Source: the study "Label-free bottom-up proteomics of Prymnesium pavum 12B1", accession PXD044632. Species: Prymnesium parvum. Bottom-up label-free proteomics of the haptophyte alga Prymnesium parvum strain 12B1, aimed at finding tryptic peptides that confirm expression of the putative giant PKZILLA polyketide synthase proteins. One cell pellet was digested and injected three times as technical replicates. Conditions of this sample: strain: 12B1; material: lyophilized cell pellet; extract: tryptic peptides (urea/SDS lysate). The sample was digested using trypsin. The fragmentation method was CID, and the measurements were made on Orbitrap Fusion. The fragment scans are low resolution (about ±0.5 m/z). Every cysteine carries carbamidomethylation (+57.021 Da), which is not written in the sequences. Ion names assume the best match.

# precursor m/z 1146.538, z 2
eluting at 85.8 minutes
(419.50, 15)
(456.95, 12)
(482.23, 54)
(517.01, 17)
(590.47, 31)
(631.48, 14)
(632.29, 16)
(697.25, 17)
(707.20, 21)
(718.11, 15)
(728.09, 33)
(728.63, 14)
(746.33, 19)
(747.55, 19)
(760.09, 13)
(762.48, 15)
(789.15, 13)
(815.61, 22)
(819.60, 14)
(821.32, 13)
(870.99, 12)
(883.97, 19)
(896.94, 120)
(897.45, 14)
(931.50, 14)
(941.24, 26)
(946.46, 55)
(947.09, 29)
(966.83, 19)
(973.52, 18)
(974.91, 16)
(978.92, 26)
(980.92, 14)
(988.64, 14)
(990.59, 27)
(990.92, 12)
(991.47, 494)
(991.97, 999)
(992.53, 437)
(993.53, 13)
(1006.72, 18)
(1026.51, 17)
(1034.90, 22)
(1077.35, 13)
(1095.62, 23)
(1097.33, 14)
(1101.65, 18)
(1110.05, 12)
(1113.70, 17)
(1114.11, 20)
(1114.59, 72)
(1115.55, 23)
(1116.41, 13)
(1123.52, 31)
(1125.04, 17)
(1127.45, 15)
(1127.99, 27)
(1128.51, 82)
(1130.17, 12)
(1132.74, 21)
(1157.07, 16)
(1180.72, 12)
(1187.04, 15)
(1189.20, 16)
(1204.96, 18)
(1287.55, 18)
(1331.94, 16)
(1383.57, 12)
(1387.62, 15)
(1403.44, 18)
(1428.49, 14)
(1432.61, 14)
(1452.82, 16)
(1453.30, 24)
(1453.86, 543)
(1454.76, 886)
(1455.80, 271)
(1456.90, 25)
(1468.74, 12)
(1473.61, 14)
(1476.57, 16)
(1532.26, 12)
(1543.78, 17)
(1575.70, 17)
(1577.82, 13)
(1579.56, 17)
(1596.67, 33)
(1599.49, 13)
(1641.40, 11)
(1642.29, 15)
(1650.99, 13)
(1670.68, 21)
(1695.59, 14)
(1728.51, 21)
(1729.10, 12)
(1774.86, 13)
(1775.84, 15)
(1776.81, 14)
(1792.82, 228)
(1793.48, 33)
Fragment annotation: 482.23: b5-H2O; 590.47: y6; 896.94: y17++; 946.46: y18++; 1596.67: y15; 1792.82: y17
First choice: AEVTVPVQSM[Oxidation]NDWASAGSDLAK
Estimated probability: 90%
Competing matches: nothing close
PTMs: oxidation on M10
Intensity explained: 9%
Bonds covered: 4 of 21
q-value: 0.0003
From protein: EF-hand domain-containing protein (AB1Y20_013672, A0AB34IHZ3)
Taxon: Prymnesium parvum
Measured neutral mass: 2291.061 Da